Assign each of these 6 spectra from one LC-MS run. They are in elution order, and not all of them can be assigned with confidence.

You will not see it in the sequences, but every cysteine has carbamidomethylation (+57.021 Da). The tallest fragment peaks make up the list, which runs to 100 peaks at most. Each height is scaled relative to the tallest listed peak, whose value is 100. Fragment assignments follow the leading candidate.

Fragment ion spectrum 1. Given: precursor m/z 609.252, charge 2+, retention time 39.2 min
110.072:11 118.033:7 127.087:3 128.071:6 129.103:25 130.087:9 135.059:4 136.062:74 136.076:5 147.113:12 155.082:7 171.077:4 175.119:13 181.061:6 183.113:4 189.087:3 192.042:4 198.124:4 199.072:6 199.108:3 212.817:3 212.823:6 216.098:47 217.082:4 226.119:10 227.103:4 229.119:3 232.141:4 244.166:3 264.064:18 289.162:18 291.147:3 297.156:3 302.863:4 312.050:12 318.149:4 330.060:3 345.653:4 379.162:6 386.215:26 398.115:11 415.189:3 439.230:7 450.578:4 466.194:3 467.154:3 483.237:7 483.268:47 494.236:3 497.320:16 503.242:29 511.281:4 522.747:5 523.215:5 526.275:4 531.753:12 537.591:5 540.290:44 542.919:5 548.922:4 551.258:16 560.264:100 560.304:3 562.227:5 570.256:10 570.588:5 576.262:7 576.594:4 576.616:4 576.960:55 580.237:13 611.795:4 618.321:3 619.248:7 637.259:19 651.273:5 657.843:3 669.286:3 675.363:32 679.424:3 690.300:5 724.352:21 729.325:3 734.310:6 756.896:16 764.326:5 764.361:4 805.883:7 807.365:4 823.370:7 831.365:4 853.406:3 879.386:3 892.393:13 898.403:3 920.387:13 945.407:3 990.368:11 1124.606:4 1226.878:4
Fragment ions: {"171.077": "b2-98", "175.119": "y1", "232.141": "y2", "289.162": "y3", "386.215": "y4", "540.290": "y6-98", "560.264": "precursor-98(2+)", "562.227": "b5-18", "580.237": "b5", "651.273": "b6", "734.310": "b7-98", "831.365": "b8-98", "945.407": "b10-98"}
Best candidate: ST(+79.97)PLTAT(+79.97)PGGR - 50%; alternatively S(+79.97)TPLTAT(+79.97)PGGR - 45%
Species: Homo sapiens
Observed mass: 1216.489 Da

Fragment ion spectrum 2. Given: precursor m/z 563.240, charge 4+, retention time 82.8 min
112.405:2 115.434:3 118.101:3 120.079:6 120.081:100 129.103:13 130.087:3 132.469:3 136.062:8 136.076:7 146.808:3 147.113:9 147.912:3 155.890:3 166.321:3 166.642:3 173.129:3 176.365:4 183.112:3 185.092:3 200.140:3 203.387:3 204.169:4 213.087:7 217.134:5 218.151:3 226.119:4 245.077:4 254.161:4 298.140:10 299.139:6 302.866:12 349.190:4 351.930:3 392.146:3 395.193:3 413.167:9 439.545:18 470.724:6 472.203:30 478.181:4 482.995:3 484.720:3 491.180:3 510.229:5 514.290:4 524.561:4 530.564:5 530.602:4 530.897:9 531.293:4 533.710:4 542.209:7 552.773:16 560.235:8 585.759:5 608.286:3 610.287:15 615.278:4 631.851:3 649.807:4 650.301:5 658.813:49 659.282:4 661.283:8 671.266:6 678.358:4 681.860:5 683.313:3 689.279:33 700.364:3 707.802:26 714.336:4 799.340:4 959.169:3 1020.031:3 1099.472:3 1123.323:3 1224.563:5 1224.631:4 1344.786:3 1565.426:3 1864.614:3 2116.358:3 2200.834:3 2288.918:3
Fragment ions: {"120.081": "imm(F)", "129.103": "y1-18", "130.087": "y1-17", "147.113": "y1", "185.092": "int PD-28", "200.140": "y2-18", "213.087": "int PD", "217.134": "a2", "218.151": "y2", "245.077": "int ED", "298.140": "int PAE", "349.190": "y3", "392.146": "int DEF", "413.167": "int PAED", "472.203": "y12(3+)", "542.209": "int PAEDE", "552.773": "y10-98(2+)", "560.235": "b5", "610.287": "y11-98(2+)", "658.813": "y12-98(2+)", "661.283": "a6", "671.266": "b6-18", "689.279": "b6", "707.802": "y12(2+)", "714.336": "y6"}
Best candidate: FPAEDEFPDLS(+79.97)AHNNHMAK - 99%
Intensity explained: 59%
Species: Homo sapiens
Observed mass: 2248.931 Da
Order not fixed by the main ion series: F1-D5, P8-H13, N14-H16

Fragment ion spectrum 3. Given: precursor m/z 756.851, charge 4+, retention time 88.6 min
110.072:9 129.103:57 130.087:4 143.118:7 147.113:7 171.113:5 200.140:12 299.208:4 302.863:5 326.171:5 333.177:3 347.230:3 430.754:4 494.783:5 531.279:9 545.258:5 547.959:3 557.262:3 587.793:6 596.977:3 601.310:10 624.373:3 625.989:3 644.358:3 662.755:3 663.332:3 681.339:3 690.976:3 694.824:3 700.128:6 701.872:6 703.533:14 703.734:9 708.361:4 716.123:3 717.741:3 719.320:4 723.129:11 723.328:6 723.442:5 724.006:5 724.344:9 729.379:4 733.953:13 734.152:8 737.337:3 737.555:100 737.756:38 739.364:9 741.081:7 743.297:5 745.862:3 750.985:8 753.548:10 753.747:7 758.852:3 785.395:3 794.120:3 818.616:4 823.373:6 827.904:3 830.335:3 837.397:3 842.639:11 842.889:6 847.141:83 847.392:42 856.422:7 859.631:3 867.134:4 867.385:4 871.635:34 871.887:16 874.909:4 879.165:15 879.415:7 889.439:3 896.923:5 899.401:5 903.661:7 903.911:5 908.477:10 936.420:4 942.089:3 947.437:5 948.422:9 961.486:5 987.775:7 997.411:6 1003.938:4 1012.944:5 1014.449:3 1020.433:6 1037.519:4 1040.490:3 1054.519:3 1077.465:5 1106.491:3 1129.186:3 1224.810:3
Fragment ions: {"110.072": "imm(H)", "129.103": "y1-18", "130.087": "y1-17", "147.113": "y1", "557.262": "b10-18(2+)", "601.310": "b5", "663.332": "y7", "681.339": "b6-17", "785.395": "b7", "827.904": "b15(2+)", "830.335": "y8", "856.422": "b16(2+)", "903.911": "y18(2+)", "947.437": "y19(2+)", "961.486": "b18(2+)", "1014.449": "b9-18", "1040.490": "y21(2+)", "1054.519": "b20(2+)"}
Best candidate: RFPEAPSCSVSISHVGPIADSS(+79.97)PASSSSK - 25%; alternatively RFPEAPSCSVSISHVGPIADSSPASS(+79.97)SSK - 20%; alternatively RFPEAPSCSVSISHVGPIADSSPAS(+79.97)SSSK - 15%; alternatively RFPEAPSCSVSISHVGPIADSSPASSS(+79.97)SK - 10%; alternatively something unlisted - 30%
Observed mass: 3023.375 Da

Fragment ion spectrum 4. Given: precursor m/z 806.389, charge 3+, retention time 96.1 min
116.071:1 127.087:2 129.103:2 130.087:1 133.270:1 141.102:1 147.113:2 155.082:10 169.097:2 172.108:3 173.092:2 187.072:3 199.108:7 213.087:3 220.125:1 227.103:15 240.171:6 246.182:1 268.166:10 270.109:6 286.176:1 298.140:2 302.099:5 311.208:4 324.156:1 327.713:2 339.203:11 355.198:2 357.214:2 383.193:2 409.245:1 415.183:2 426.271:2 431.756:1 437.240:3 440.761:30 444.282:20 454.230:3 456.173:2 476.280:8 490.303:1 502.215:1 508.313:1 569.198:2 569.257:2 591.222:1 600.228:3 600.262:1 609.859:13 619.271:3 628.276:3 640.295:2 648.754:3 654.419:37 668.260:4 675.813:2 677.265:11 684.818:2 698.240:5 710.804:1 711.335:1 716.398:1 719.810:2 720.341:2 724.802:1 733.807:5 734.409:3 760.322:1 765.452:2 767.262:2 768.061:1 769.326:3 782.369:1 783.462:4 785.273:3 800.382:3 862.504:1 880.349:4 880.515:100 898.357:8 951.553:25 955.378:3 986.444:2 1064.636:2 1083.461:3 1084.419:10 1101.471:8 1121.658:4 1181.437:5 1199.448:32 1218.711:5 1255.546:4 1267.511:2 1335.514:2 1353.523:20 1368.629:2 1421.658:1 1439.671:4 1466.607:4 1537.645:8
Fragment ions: {"127.087": "int PG-28", "129.103": "y1-18", "130.087": "y1-17", "147.113": "y1", "155.082": "int PG", "169.097": "b2-17", "187.072": "int GE", "199.108": "int PT", "213.087": "int DP", "227.103": "int PE", "246.182": "y2", "268.166": "int PGL", "270.109": "int DPG", "298.140": "int APE", "302.099": "int GED", "324.156": "int PEP", "327.713": "y6(2+)", "339.203": "int PGLA", "383.193": "int DPGL", "409.245": "int PLPT", "415.183": "int LGED", "426.271": "y4-18", "431.756": "y8-18(2+)", "437.240": "int PEPL", "440.761": "y8(2+)", "444.282": "y4", "476.280": "y9(2+)", "508.313": "int PLPTV", "569.198": "b5", "591.222": "b11-18(2+)", "600.228": "b11(2+)", "600.262": "b6-98", "609.859": "y12(2+)", "628.276": "b13-98(2+)", "648.754": "b12(2+)", "654.419": "y6", "668.260": "b13-18(2+)", "677.265": "b13(2+)", "684.818": "b14-98(2+)", "698.240": "b6", "720.341": "b15-98(2+)", "724.802": "b14-18(2+)", "733.807": "b14(2+)", "760.322": "b15-18(2+)", "765.452": "y7-18", "767.262": "b7-18", "769.326": "b15(2+)", "783.462": "y7", "785.273": "b7", "800.382": "precursor-18(3+)", "862.504": "y8-18", "880.349": "b8-18", "880.515": "y8", "898.357": "b8", "951.553": "y9", "955.378": "b9", "986.444": "b10-98", "1064.636": "y10", "1084.419": "b10", "1101.471": "b11-98", "1121.658": "y11", "1181.437": "b11-18", "1199.448": "b11", "1218.711": "y12", "1255.546": "b13-98", "1335.514": "b13-18", "1353.523": "b13", "1368.629": "b14-98", "1439.671": "b15-98", "1466.607": "b14", "1537.645": "b15"}
Best candidate: KGS(+79.97)SEESLGEDPGLAPEPLPTVK - 60%; alternatively KGSS(+79.97)EESLGEDPGLAPEPLPTVK - 40%
Species: Homo sapiens
Observed mass: 2416.145 Da

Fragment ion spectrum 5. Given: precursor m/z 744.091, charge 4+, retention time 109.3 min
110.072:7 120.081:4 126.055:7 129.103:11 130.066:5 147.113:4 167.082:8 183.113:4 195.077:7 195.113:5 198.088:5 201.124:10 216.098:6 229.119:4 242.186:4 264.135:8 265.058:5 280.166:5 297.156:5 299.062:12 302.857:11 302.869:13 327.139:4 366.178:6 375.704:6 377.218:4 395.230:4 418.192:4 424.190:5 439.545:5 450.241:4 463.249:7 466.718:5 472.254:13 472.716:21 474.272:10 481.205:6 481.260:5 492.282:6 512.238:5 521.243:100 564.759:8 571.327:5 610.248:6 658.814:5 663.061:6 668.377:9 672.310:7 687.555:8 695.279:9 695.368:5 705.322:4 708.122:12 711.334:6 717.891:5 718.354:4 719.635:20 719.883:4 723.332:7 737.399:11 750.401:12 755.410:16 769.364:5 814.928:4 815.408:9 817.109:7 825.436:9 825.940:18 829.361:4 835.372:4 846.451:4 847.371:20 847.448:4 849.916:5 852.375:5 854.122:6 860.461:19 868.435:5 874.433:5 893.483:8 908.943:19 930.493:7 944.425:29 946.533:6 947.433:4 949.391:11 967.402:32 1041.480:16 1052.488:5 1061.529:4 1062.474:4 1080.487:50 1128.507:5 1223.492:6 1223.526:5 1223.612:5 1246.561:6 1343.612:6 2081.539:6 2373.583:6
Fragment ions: {"110.072": "imm(H)", "129.103": "y1-18", "147.113": "y1", "195.113": "int PP", "201.124": "a2", "229.119": "b2", "265.058": "int PS(+79.97)", "366.178": "b3", "395.230": "int PPLS", "424.190": "y7(2+)", "472.254": "y9-98(2+)", "472.716": "y8(2+)", "481.205": "b4", "492.282": "int PPPLS", "512.238": "y9-18(2+)", "521.243": "y9(2+)", "564.759": "y10(2+)", "610.248": "b5", "672.310": "b12-98(2+)", "705.322": "b6-18", "717.891": "y14-98(2+)", "718.354": "y13(2+)", "723.332": "b6", "769.364": "b14-98(2+)", "815.408": "y15(2+)", "829.361": "y7-18", "846.451": "y8-98", "847.371": "y7", "847.448": "y8-98 isotope", "849.916": "y16-98(2+)", "852.375": "b7", "874.433": "b16-98(2+)", "944.425": "y8", "947.433": "y17(2+)", "949.391": "b8-18", "967.402": "b8", "1041.480": "y9", "1052.488": "y19-18(2+)", "1062.474": "b9-18", "1080.487": "b9", "1128.507": "y10", "1246.561": "b11-98", "1343.612": "b12-98"}
Best candidate: EVHDELEDLPS(+79.97)PPPPLSPPPTTS(+79.97)PHK - 95%
Intensity explained: 53%
Species: Homo sapiens
Observed mass: 2972.335 Da
Order not fixed by the main ion series: E1-V2, P10-S11, P14-L16, P20-H25

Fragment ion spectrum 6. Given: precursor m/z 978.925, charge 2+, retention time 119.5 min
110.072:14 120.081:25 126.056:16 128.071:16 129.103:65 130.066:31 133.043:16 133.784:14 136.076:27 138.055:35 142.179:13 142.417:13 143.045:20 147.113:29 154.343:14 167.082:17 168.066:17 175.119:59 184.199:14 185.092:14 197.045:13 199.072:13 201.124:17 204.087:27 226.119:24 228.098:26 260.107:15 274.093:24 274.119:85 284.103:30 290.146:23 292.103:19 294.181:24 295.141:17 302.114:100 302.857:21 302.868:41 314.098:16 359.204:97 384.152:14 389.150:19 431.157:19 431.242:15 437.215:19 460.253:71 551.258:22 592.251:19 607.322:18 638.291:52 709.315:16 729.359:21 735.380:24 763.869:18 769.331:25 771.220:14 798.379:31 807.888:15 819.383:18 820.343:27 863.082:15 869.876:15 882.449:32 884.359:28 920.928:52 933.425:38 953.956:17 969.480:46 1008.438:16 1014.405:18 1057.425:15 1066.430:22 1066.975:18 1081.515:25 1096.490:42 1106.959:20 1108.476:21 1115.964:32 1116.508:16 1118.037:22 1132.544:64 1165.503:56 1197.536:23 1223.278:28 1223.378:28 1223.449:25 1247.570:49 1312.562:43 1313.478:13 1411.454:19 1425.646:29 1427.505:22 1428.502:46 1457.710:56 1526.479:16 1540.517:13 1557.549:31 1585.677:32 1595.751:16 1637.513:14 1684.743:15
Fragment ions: {"120.081": "imm(F)", "136.076": "imm(Y)", "175.119": "y1", "228.098": "b3-18", "359.204": "y3", "460.253": "y4", "607.322": "y5", "729.359": "y12(2+)", "735.380": "y6", "763.869": "y13-98(2+)", "882.449": "y7", "969.480": "y8", "1132.544": "y9", "1247.570": "y10", "1457.710": "y12", "1684.743": "b16-98"}
Best candidate: ASSSS(+79.97)PLDYSFQFTPSR - 85%; alternatively ASS(+79.97)SSPLDYSFQFTPSR - 5%
Intensity explained: 24%
Species: Homo sapiens
Observed mass: 1955.835 Da
Order not fixed by the main ion series: A1-S5, P6-L7, P15-S16

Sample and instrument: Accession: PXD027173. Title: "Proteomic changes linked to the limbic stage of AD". Sample: Homo sapiens. Sample conditions: material: brain tissue, entorhinal cortex; clinical group: Alzheimer's disease (Braak stage III-IV); extract: Fe(III)-IMAC phosphopeptide enrichment. Peptides were generated by digestion with trypsin. Fragmentation was carried out by HCD, with Q Exactive HF as the instrument.